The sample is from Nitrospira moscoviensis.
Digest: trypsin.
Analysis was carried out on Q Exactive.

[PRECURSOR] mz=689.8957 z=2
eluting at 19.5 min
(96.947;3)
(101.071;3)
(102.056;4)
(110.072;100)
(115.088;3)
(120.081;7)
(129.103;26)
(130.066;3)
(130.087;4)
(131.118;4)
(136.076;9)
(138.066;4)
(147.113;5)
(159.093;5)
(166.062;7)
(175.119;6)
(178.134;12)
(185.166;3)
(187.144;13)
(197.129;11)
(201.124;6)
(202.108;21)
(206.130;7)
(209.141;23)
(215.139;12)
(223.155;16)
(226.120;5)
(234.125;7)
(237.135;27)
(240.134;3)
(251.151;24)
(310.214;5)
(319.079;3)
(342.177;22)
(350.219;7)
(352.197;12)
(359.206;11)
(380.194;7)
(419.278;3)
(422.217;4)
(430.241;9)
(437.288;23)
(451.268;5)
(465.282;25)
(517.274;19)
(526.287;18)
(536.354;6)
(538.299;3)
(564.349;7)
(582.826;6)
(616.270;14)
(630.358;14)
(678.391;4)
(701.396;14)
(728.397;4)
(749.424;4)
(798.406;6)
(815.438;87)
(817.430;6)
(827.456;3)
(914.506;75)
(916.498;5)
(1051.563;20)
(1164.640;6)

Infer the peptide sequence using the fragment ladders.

The precursor at m/z 689.8957, charge 2+, has a neutral mass of 1377.777 Da.

y series, C-terminal residue first, counted from water plus a proton (19.018):
y? 359.206: +340.188 = a gap of unknown composition
y? 430.241: +71.035 = A
y? 517.274: +87.033 = S
y? 630.358: +113.084 = L/I
y? 701.396: +71.038 = A
y? 815.438: +114.042 = N
y? 914.506: +99.068 = V
y? 1051.563: +137.057 = H
y? 1164.640: +113.077 = L/I
Last y ion to MH+: 214.14 = a mass that would fit L/I + T

b ladder as read from the N-terminus, with a proton (1.007) as the base:
b2 215.139: +214.132 = a mass that would fit L/I + T
b4 465.282: +250.143 = a mass that would fit H + L/I
b5 564.349: +99.067 = V
b6 678.391: +114.042 = N
b7 749.424: +71.033 = A

From these steps alone: [gap 214.132]LHVNALSA[gap 340.188]. Read L as L or I.

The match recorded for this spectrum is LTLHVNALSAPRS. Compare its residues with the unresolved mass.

214.132 = LT (calculated 214.132)
340.188 = PRS (calculated 340.186)
Whole peptide: calculated 1377.773 Da, measured 1377.777.

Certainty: 0.99
Marked peaks: 110.072 H immonium, 187.144 a2+, 197.129 b2-H2O+, 201.124 internal LS, 209.141 internal HV-CO, 215.139 b2+, 223.155 internal LH-CO, 237.135 internal HV, 251.151 internal LH, 310.214 b3-H2O+, 342.177 y3-NH3+, 350.219 internal LHV, 352.197 internal TLH, 359.206 y3+, 422.217 internal HVNA, 430.241 y4+, 437.288 a4+, 451.268 internal TLHV, 465.282 b4+, 517.274 y5+, 526.287 y10++, 536.354 a5+, 564.349 b5+, 582.826 y11++, 630.358 y6+, 678.391 b6+, 701.396 y7+, 749.424 b7+, 798.406 y8-NH3+, 815.438 y8+, 914.506 y9+, 1051.563 y10+, 1164.640 y11+